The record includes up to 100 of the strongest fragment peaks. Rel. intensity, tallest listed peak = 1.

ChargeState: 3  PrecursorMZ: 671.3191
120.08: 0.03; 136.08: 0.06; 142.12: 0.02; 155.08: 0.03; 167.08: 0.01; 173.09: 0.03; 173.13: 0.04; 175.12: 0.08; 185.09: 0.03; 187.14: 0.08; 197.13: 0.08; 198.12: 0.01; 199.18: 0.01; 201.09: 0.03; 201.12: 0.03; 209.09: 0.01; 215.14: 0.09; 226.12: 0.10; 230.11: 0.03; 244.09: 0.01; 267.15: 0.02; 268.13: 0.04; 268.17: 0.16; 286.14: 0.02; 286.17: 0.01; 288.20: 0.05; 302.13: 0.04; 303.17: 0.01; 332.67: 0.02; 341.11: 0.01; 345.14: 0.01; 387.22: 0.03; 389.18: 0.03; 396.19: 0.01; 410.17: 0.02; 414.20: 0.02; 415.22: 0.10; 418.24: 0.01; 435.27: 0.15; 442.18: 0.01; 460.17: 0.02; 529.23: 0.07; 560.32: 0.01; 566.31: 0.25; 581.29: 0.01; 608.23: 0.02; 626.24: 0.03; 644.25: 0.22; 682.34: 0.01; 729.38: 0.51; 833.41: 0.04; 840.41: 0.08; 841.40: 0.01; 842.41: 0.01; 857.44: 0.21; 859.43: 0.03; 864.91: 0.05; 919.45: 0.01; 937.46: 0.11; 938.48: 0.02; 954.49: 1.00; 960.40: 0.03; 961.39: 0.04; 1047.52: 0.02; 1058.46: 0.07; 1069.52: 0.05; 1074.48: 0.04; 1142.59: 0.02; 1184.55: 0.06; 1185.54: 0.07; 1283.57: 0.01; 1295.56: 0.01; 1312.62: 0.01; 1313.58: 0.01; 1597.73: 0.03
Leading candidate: ITAEPSTQDDPQYMFLR
Reliability: 99%
Modifications: none | Molecular formula: C88H134N22O30S | Calculated mass: 2010.9357 Da | Precursor error: -0.1 ppm | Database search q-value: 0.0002
Assigned peaks: 120.08 -> imm F; 136.08 -> imm Y; 155.08 -> int. TA-H2O; 167.08 -> int. PS-H2O; 173.09 -> int. TA; 175.12 -> y1; 185.09 -> int. PS; 187.14 -> a2; 197.13 -> b2-H2O; 198.12 -> int. PQ-CO; 201.09 -> int. AE; 215.14 -> b2; 226.12 -> int. PQ; 230.11 -> int. TQ; 244.09 -> int. QD; 268.13 -> int. PST-H2O; 268.17 -> b3-H2O; 286.14 -> int. PST; 286.17 -> b3; 288.20 -> y2; 302.13 -> int. TAE; 345.14 -> int. TQD; 387.22 -> a4; 389.18 -> int. PQY; 414.20 -> int. PSTQ; 415.22 -> b4; 418.24 -> y3-NH3; 435.27 -> y3; 442.18 -> int. YMF; 460.17 -> int. TQDD; 529.23 -> int. PSTQD; 566.31 -> y4; 581.29 -> b6-H2O; 644.25 -> int. PSTQDD; 682.34 -> b7-H2O; 729.38 -> y5; 840.41 -> y6-NH3; 857.44 -> y6; 937.46 -> y7-NH3; 954.49 -> y7; 1058.46 -> b10; 1069.52 -> y8; 1184.55 -> y9; 1283.57 -> b12; 1295.56 -> y10-NH3; 1312.62 -> y10; 1597.73 -> y13

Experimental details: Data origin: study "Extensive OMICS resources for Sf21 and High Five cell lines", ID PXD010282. Species in the dataset: Spodoptera frugiperda and Trichoplusia ni. Recorded for this sample: strain: High Five; material: cells; extract: tryptic peptides, high pH reversed-phase prefractionated; method: MaxQuant Andromeda peak list, HCD FTMS. Proteolysis was carried out with trypsin. The software merged each recognised isotope cluster into one peak at charge 1.